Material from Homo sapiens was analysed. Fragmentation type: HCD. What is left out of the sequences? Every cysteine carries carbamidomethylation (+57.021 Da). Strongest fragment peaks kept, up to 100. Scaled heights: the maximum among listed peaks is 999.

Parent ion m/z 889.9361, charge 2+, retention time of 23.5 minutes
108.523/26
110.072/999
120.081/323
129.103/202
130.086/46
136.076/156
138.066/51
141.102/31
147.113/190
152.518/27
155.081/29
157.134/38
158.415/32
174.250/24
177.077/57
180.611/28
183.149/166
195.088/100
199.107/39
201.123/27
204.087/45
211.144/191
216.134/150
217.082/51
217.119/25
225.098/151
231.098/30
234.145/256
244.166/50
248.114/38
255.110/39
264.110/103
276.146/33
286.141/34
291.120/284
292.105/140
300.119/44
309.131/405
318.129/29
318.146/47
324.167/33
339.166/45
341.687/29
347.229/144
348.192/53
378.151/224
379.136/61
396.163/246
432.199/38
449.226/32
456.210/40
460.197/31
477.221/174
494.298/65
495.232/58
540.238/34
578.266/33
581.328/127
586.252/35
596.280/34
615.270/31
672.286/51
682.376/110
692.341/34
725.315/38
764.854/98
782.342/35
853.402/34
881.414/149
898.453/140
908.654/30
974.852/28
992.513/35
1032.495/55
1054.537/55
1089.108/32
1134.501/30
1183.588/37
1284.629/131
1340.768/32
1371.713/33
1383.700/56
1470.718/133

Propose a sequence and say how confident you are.
NGHSVTEGVSETSFLSK (0.99)

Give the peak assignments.
H immonium = 110.072, b3 = 309.131, F immonium = 120.081, b3-H2O = 291.120, y2 = 234.145, b4 = 396.163, b4-H2O = 378.151, y1-H2O = 129.103, y1 = 147.113, b5-H2O = 477.221, internal-HS = 225.098, y2-H2O = 216.134, b9 = 881.414, y3 = 347.229, y8 = 898.453, b3-NH3 = 292.105, y14 = 1470.718, y12 = 1284.629, y5 = 581.328, y6 = 682.376, internal-GH = 195.088, b15-NH3(2+) = 764.854, y4 = 494.298, b4-NH3 = 379.136, b5 = 495.232, y13 = 1383.700, y10 = 1054.537, internal-SFL = 348.192, internal-SE = 217.082, y1-NH3 = 130.086, internal-SET-H2O = 300.119, b7 = 725.315, b9-H2O(2+) = 432.199, y11 = 1183.588, b8 = 782.342, internal-EGV = 286.141, b11-H2O(2+) = 540.238, b6 = 596.280, internal-HSV = 324.167, b6-H2O = 578.266, internal-TE = 231.098, internal-SET = 318.129, internal-VT = 201.123, y2-NH3 = 217.119

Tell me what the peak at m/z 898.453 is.
The ion y8 accounts for m/z 898.453: the last 8 residues (SETSFLSK), charge 1+.

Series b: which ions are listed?
b3, b4, b5, b6, b7, b8 and b9.

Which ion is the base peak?
m/z 110.072 is due to H immonium, that is, the immonium ion of histidine.